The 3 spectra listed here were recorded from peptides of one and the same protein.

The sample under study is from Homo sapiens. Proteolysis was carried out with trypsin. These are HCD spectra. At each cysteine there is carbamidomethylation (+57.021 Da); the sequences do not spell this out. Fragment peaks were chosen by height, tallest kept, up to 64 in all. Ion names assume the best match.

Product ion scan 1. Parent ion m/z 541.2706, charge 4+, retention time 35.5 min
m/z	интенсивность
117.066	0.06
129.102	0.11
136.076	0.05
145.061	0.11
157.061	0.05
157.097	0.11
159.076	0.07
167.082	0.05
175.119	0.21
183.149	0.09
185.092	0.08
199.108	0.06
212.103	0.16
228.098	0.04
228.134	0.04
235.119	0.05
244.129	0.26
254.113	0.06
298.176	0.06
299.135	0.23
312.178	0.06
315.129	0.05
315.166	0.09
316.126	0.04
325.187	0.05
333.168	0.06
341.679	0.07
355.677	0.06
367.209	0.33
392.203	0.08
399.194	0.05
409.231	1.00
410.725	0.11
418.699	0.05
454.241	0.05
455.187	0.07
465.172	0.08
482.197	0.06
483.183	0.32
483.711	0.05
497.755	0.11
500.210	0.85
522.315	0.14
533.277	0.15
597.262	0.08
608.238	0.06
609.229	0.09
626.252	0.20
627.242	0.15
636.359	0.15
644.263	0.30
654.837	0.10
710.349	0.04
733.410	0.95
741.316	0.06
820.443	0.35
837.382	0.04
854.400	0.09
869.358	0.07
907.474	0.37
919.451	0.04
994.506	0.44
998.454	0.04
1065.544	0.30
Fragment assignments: 409.231 (y3), 733.410 (y6), 500.210 (internal PSSGGN), 994.506 (y9), 907.474 (y8), 820.443 (y7), 367.209 (y6++), 644.263 (b8), 1065.544 (y10), 244.129 (internal SGV), 299.135 (internal SPN), 175.119 (y1), 626.252 (b8-H2O), 212.103 (internal NP), 636.359 (y5), 627.242 (b8-NH3), 533.277 (y10++), 522.315 (y4), 497.755 (y9++), 157.097 (internal GV), 410.725 (y7++), 145.061 (b2), 129.102 (internal GV-CO), 654.837 (y13++), 854.400 (b10), 315.166 (internal SGVA), 392.203 (y3-NH3), 185.092 (internal SP), 455.187 (b6-H2O), 159.076 (internal AS), 312.178 (y2), 298.176 (internal PLS), 741.316 (b9), 117.066 (a2), 325.187 (internal NPL), 167.082 (internal SP-H2O), 235.119 (internal PH), 454.241 (y8++), 998.454 (b12), 228.134 (internal NL), 316.126 (internal SGGN)
Putative peptide: GSPSSGGNPLSGVASSSPNLPHR [99%]

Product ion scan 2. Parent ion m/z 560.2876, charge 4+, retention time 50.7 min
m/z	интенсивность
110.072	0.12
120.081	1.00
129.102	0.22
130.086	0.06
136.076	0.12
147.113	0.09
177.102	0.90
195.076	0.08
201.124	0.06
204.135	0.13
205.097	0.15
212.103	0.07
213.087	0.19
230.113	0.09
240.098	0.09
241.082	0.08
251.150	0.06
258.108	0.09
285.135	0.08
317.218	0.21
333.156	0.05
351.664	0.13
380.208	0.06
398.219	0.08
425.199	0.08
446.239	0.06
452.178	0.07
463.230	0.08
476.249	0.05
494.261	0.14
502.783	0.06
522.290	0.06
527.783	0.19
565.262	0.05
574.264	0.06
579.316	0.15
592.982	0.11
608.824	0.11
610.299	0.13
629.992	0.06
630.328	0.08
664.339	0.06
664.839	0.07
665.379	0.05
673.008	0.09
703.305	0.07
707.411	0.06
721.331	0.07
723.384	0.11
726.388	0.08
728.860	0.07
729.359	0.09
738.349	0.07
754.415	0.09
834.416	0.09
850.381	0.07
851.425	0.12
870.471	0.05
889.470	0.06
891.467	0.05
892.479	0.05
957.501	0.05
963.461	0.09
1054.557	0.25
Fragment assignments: 120.081 (imm. F), 177.102 (a2), 1054.557 (y9), 129.102 (y1-H2O), 317.218 (y3), 527.783 (y9++), 213.087 (internal PD), 205.097 (b2), 579.316 (y5), 610.299 (internal PDIHF), 204.135 (y2), 110.072 (imm. H), 136.076 (imm. Y), 723.384 (internal PDIHFL), 592.982 (y15+++), 240.098 (internal QE-H2O), 230.113 (internal QE-CO), 147.113 (y1), 258.108 (internal QE), 726.388 (y12++), 398.219 (internal IHF), 463.230 (internal PDIH), 285.135 (internal HF), 738.349 (internal PSYKFD), 130.086 (y1-NH3), 251.150 (internal IH), 522.290 (y13+++), 707.411 (y6), 870.471 (y7), 476.249 (internal PSYK), 957.501 (y8), 333.156 (b3)
Putative peptide: GFQEPDIHFLPSYKFDIGK [99%]

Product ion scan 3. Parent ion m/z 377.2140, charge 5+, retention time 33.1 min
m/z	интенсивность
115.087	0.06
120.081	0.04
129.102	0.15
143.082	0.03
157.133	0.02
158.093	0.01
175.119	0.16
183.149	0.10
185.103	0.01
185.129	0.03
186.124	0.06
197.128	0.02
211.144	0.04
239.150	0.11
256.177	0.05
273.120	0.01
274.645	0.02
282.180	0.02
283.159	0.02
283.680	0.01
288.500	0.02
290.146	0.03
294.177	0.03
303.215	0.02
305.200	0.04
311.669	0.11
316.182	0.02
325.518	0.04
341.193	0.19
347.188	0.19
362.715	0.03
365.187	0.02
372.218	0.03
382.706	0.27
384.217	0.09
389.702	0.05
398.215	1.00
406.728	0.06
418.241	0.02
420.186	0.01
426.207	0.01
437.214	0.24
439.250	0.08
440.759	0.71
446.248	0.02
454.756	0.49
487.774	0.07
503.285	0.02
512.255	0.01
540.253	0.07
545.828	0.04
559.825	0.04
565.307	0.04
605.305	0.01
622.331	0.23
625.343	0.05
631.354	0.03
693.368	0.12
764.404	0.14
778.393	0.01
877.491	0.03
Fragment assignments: 398.215 (b7++), 454.756 (b8++), 382.706 (y7++), 437.214 (y3), 622.331 (y5), 347.188 (y6++), 341.193 (b6++), 175.119 (y1), 764.404 (y7), 693.368 (y6), 311.669 (y5++), 239.150 (b2-NH3), 183.149 (internal IP-CO), 439.250 (y8++), 487.774 (y9++), 540.253 (internal PGRDN), 186.124 (internal GK), 115.087 (internal AA-CO), 389.702 (b7-NH3++), 256.177 (b2), 325.518 (y9+++), 559.825 (b10++), 211.144 (internal IP), 120.081 (b2-NH3++), 565.307 (y4), 877.491 (y8), 290.146 (y2), 143.082 (internal AA), 185.129 (internal LA), 282.180 (internal PLA), 157.133 (internal LA-CO), 503.285 (b9++), 283.159 (y4++), 274.645 (y4-NH3++), 446.248 (b8-NH3++), 605.305 (y5-NH3), 283.680 (b5++), 778.393 (b7-NH3), 158.093 (y1-NH3), 426.207 (internal PGRD), 273.120 (y2-NH3), 420.186 (y3-NH3)
Putative peptide: VRPGRDNIPLAAGKFDR [99%]

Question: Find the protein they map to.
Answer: Phosphatidylinositol polyphosphate 5-phosphatase type IV (INPP5E, Q9NRR6).

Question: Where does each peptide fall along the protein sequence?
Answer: GSPSSGGNPLSGVASSSPNLPHR (152-174), GFQEPDIHFLPSYKFDIGK (522-540), VRPGRDNIPLAAGKFDR (595-611).

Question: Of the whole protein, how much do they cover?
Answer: Coverage by residue: 59 of 644 (9%).